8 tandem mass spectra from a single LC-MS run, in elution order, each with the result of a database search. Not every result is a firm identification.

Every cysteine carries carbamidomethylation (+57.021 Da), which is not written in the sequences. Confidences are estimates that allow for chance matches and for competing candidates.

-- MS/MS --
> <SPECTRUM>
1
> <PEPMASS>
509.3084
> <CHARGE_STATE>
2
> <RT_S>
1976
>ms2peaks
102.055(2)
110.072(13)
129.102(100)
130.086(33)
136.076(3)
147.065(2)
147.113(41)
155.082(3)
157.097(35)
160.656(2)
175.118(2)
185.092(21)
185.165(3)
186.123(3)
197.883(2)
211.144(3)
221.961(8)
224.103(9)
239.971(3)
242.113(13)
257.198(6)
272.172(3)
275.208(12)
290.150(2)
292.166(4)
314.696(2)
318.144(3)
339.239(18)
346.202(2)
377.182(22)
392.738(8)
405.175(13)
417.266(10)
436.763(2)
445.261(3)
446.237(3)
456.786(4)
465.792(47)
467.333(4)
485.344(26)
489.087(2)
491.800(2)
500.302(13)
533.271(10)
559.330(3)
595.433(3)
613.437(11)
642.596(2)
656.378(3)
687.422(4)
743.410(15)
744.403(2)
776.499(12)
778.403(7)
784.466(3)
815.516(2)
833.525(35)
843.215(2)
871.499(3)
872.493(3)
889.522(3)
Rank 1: SPGYKPIKK
How sure: confident, 99%
Error: +0.4 ppm
Protein match: Cilia- and flagella-associated protein 52 (CFAP52, Q8N1V2)
Taxon: Homo sapiens
Precursor neutral mass: 1016.602 Da
Annotation:
m/z 147.113: y1
m/z 275.208: y2
m/z 485.344: y4
m/z 613.437: y5
m/z 776.499: y6
m/z 833.525: y7
m/z 417.266: y7^2+
m/z 465.792: y8^2+
m/z 185.092: b2
m/z 242.113: b3
m/z 405.175: b4
m/z 533.271: b5
m/z 743.410: b7
m/z 871.499: b8
m/z 129.102: y1-H2O
m/z 130.086: y1-NH3
m/z 257.198: y2-H2O
m/z 467.333: y4-H2O
m/z 224.103: b3-H2O
m/z 157.097: a2
m/z 377.182: a4
m/z 500.302: precursor-H2O^2+
m/z 155.082: internal PG
m/z 211.144: internal PI
m/z 292.166: internal YK
m/z 318.144: internal PGY
m/z 339.239: internal KPI
m/z 446.237: internal PGYK
m/z 656.378: internal PGYKPI
m/z 136.076: Imm-Y

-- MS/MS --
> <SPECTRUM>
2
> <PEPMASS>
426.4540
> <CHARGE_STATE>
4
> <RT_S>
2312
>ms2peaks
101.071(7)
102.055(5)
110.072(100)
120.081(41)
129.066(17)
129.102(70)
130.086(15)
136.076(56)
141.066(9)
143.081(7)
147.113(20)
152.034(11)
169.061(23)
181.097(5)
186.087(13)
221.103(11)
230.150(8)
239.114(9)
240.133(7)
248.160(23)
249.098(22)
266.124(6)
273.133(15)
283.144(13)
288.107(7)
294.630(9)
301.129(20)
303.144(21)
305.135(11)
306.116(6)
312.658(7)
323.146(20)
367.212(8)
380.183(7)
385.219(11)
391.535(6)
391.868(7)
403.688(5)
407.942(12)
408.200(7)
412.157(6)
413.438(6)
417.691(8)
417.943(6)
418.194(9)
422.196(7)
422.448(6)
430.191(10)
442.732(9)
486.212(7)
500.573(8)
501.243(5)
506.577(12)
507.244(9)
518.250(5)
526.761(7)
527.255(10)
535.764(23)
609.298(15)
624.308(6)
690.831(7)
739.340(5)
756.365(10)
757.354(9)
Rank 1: GQHYFGQ[Deamidated]KDQQHTK
How sure: fairly confident, 90%
Not ruled out: GQHYFGQKDQ[Deamidated]QHTK, doubtful, 5%
The fragments leave the site open.
Error: +0.6 ppm
Protein match: Semenogelin-2 (SEMG2, Q02383)
Taxon: Homo sapiens
Precursor neutral mass: 1701.787 Da
Annotation, taking the likeliest candidate:
m/z 147.113: y1
m/z 248.160: y2
m/z 385.219: y3
m/z 756.365: y6
m/z 442.732: y7^2+
m/z 535.764: y9^2+
m/z 609.298: y10^2+
m/z 690.831: y11^2+
m/z 506.577: y12^3+
m/z 380.183: y12^4+
m/z 186.087: b2
m/z 323.146: b3
m/z 486.212: b4
m/z 129.102: y1-H2O
m/z 130.086: y1-NH3
m/z 230.150: y2-H2O
m/z 367.212: y3-H2O
m/z 624.308: y5-NH3
m/z 312.658: y5-NH3^2+
m/z 739.340: y6-NH3
m/z 526.761: y9-H2O^2+
m/z 527.255: y9-NH3^2+
m/z 169.061: b2-NH3
m/z 305.135: b3-H2O
m/z 306.116: b3-NH3
m/z 422.196: precursor-NH3^4+
m/z 221.103: internal HT-H2O
m/z 239.114: internal HT
m/z 266.124: internal QH
m/z 273.133: internal HY-CO
m/z 301.129: internal HY
m/z 430.191: internal GQ[Deamidated]KD
m/z 101.071: Imm-Q
m/z 110.072: Imm-H
m/z 120.081: Imm-F
m/z 136.076: Imm-Y
m/z 422.448: precursor-NH3^4+ isotope

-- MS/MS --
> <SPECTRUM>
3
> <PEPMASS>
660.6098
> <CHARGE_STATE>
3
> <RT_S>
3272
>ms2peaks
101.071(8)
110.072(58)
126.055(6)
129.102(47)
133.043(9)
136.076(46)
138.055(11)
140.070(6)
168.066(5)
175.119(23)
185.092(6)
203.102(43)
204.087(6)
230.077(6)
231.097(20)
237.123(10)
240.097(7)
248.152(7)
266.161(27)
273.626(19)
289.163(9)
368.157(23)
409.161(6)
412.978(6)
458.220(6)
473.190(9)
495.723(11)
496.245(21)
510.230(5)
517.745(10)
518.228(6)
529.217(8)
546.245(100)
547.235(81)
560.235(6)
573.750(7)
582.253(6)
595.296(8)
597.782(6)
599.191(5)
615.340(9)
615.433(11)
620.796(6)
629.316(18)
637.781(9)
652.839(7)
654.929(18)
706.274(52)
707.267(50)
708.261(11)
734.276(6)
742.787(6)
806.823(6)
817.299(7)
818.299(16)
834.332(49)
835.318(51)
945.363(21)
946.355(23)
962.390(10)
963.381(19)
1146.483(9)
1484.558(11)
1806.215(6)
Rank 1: TEHKPCTYQ[Deamidated]QCPCNR
How sure: leaning, 80%
Not ruled out: TEHKPCTYQQ[Deamidated]CPCNR, doubtful, 15%
The fragments leave the site open.
Protein match: Protein MENT (MENT, Q9BUN1)
Taxon: Homo sapiens
Precursor neutral mass: 1978.808 Da
Annotation, taking the likeliest candidate:
m/z 175.119: y1
m/z 289.163: y2
m/z 546.245: y4
m/z 273.626: y4^2+
m/z 706.274: y5
m/z 834.332: y6
m/z 963.381: y7
m/z 1484.558: y11
m/z 742.787: y11^2+
m/z 806.823: y12^2+
m/z 231.097: b2
m/z 368.157: b3
m/z 496.245: b4
m/z 1146.483: b9
m/z 573.750: b9^2+
m/z 637.781: b10^2+
m/z 529.217: y4-NH3
m/z 817.299: y6-NH3
m/z 409.161: y6-NH3^2+
m/z 946.355: y7-NH3
m/z 734.276: y11-NH3^2+
m/z 203.102: a2
m/z 654.929: precursor-NH3^3+
m/z 266.161: internal HK
m/z 101.071: Imm-Q
m/z 110.072: Imm-H
m/z 133.043: Imm-C(cam)
m/z 136.076: Imm-Y

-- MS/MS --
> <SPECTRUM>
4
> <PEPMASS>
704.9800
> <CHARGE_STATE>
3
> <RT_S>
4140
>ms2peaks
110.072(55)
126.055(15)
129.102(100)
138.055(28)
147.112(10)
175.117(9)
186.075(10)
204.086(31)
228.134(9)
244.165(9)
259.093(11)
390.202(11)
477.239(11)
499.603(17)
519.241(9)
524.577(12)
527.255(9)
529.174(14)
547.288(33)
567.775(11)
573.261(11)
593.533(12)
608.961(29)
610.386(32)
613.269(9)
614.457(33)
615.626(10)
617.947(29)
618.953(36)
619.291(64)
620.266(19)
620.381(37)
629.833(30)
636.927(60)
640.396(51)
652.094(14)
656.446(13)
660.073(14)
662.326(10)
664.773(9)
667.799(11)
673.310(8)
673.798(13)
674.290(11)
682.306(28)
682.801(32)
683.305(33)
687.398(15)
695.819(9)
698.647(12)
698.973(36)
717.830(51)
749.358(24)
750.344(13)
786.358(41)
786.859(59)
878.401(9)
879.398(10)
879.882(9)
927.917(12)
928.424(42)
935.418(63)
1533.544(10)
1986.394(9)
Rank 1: Q[Deamidated]EPWHGENAKGESGQSTNR
How sure: confident, 98%
Error: -3.5 ppm
Protein match: Semenogelin-1 (SEMG1, P04279)
Taxon: Homo sapiens
Precursor neutral mass: 2111.918 Da
Annotation:
m/z 175.117: y1
m/z 477.239: y4
m/z 662.326: y6
m/z 749.358: y7
m/z 878.401: y8
m/z 935.418: y9
m/z 567.775: y11^2+
m/z 717.830: y14^2+
m/z 786.358: y15^2+
m/z 879.398: y16^2+
m/z 927.917: y17^2+
m/z 618.953: y17^3+
m/z 259.093: b2
m/z 682.801: b12^2+
m/z 673.798: b12-H2O^2+
m/z 674.290: b12-NH3^2+
m/z 698.973: precursor-H2O^3+
m/z 110.072: Imm-H
m/z 619.291: y17^3+ isotope
m/z 683.305: b12^2+ isotope
m/z 786.859: y15^2+ isotope

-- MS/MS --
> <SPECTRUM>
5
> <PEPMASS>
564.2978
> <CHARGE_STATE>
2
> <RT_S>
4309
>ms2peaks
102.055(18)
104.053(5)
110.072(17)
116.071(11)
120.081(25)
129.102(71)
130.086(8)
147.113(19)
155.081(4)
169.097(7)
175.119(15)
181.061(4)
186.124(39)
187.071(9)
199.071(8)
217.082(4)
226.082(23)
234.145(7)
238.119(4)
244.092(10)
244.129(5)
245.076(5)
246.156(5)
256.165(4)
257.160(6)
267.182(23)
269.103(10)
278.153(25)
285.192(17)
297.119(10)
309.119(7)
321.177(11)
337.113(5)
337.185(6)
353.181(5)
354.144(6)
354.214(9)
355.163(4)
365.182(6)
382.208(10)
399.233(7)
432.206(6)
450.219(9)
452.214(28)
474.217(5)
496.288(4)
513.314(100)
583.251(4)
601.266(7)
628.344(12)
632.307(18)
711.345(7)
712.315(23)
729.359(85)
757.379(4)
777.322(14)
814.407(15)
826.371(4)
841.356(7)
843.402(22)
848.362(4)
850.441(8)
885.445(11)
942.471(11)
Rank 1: GKVNPPAADMK
How sure: confident, 99%
Error: +0.5 ppm
Protein match: GLIPR1-like protein 1 (GLIPR1L1, Q6UWM5)
Taxon: Homo sapiens
Precursor neutral mass: 1126.581 Da
Annotation:
m/z 147.113: y1
m/z 278.153: y2
m/z 632.307: y6
m/z 729.359: y7
m/z 365.182: y7^2+
m/z 843.402: y8
m/z 942.471: y9
m/z 186.124: b2
m/z 285.192: b3
m/z 399.233: b4
m/z 496.288: b5
m/z 850.441: b9
m/z 129.102: y1-H2O
m/z 130.086: y1-NH3
m/z 711.345: y7-H2O
m/z 826.371: y8-NH3
m/z 169.097: b2-NH3
m/z 267.182: b3-H2O
m/z 382.208: b4-NH3
m/z 337.185: internal PPAA
m/z 355.163: internal PAAD
m/z 452.214: internal PPAAD
m/z 583.251: internal PPAADM
m/z 104.053: Imm-M
Probably co-isolated: KDTESTDAEFDESSK, 3+, precursor 563.58. Ions: y2 234.145, b2 244.129, y3 321.177, y4 450.219, b4 474.217, y6 712.315, b7 777.322, y7 841.356, b8 848.362

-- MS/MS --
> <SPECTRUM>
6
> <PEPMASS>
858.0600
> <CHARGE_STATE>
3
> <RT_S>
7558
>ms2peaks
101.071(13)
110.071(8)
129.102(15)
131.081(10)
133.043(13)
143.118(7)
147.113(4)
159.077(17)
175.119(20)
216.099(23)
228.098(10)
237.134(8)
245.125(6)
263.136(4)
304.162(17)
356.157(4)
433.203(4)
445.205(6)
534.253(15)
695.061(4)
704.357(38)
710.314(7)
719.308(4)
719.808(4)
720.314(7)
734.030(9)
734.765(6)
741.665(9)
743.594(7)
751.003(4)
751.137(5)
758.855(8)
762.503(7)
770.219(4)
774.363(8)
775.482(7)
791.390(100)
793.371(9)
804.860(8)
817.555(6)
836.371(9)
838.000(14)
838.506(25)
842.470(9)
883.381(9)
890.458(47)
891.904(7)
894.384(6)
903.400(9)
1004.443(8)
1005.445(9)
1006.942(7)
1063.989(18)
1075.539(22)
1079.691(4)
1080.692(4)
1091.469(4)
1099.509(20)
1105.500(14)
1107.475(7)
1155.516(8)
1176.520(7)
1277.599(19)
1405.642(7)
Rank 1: ASSQANNVQHEQSDGQVSGLTEER picked at isotope +1
How sure: fairly confident, 90%
Protein match: Testis-specific expressed protein 55 (TEX55, Q96M34)
Taxon: Homo sapiens
Precursor neutral mass: 2571.158 Da (M+1 peak)
Annotation:
m/z 175.119: y1
m/z 304.162: y2
m/z 433.203: y3
m/z 534.253: y4
m/z 704.357: y6
m/z 791.390: y7
m/z 890.458: y8
m/z 1075.539: y10
m/z 1277.599: y12
m/z 1063.989: y19^2+
m/z 1099.509: y20^2+
m/z 159.077: b2
m/z 445.205: b5
m/z 774.363: y7-NH3
m/z 891.904: y16-NH3^2+
m/z 228.098: b3-H2O
m/z 356.157: b4-H2O
m/z 131.081: a2
m/z 216.099: internal SQ
m/z 101.071: Imm-Q
m/z 110.071: Imm-H

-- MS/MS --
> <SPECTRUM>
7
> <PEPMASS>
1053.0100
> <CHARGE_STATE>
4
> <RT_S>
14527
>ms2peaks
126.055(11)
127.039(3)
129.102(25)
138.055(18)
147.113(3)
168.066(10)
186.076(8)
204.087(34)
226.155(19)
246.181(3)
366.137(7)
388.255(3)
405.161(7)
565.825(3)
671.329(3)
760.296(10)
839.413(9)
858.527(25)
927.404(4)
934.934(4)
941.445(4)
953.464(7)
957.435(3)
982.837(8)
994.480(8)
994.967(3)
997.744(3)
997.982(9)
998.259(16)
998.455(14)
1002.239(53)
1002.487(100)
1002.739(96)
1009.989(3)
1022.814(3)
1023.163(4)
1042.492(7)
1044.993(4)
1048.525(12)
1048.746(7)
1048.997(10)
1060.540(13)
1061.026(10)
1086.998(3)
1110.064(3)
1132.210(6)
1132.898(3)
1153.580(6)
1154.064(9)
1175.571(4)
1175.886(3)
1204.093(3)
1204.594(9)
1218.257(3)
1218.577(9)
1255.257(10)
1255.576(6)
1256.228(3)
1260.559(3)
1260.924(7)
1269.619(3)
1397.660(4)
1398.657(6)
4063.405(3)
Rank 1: SDPKQEESQISGKEEETSVTILDSSEEDKEKEEVAAVK picked at isotope +1
How sure: fairly confident, 90%
Protein match: Sperm surface protein Sp17 (SPA17, Q15506)
Taxon: Homo sapiens
Precursor neutral mass: 4208.011 Da (M+1 peak)
Annotation:
m/z 147.113: y1
m/z 246.181: y2
m/z 388.255: y4
m/z 565.825: y10^2+
m/z 839.413: y15^2+
m/z 953.464: y17^2+
m/z 1060.540: y19^2+
m/z 1110.064: y20^2+
m/z 1153.580: y21^2+
m/z 1204.093: y22^2+
m/z 1397.660: y25^2+
m/z 1022.814: y28^3+
m/z 1132.210: y31^3+
m/z 1218.257: y33^3+
m/z 1260.924: y34^3+
m/z 1002.239: y36^4+
m/z 1044.993: b19^2+
m/z 129.102: y1-H2O
m/z 1086.998: b20-NH3^2+
m/z 1002.487: y36^4+ isotope
m/z 1002.739: y36^4+ 2nd isotope
m/z 1204.594: y22^2+ isotope

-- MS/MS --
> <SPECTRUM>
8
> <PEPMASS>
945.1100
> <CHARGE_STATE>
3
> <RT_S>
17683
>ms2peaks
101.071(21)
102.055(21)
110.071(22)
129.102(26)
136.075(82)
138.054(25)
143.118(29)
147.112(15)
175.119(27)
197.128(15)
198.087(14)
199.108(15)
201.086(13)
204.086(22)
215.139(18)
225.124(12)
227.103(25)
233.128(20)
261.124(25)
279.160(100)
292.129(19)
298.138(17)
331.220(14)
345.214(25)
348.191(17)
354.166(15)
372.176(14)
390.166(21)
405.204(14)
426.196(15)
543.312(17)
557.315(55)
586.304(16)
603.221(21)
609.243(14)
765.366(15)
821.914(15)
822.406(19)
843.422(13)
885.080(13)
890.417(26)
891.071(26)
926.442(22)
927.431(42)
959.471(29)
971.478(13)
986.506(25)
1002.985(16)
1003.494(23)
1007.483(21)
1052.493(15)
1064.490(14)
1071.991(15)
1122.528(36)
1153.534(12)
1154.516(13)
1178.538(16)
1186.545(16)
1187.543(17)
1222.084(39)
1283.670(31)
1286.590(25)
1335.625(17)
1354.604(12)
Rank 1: YPEAQTENQEIGWDSEALVDPERR picked at isotope +1
How sure: fairly confident, 90%
Protein match: Protein CFAP144P1 (CFAP144P1, Q6ZVS7)
Taxon: Homo sapiens
Precursor neutral mass: 2832.308 Da (M+1 peak)
Annotation:
m/z 175.119: y1
m/z 331.220: y2
m/z 557.315: y4
m/z 279.160: y4^2+
m/z 586.304: y10^2+
m/z 765.366: y13^2+
m/z 821.914: y14^2+
m/z 1007.483: y17^2+
m/z 1071.991: y18^2+
m/z 1122.528: y19^2+
m/z 1186.545: y20^2+
m/z 1222.084: y21^2+
m/z 1286.590: y22^2+
m/z 890.417: y23^3+
m/z 261.124: b2
m/z 390.166: b3
m/z 233.128: a2
m/z 298.138: internal PEA
m/z 426.196: internal PEAQ
m/z 101.071: Imm-Q
m/z 102.055: Imm-E
m/z 136.075: Imm-Y

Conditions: Sample origin: Homo sapiens. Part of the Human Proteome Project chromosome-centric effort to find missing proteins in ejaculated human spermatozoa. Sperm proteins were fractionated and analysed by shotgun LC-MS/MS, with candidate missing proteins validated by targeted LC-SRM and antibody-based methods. Experimental condition: material: ejaculated spermatozoa. The proteins had been digested by trypsin. Note that fragmentation was by HCD.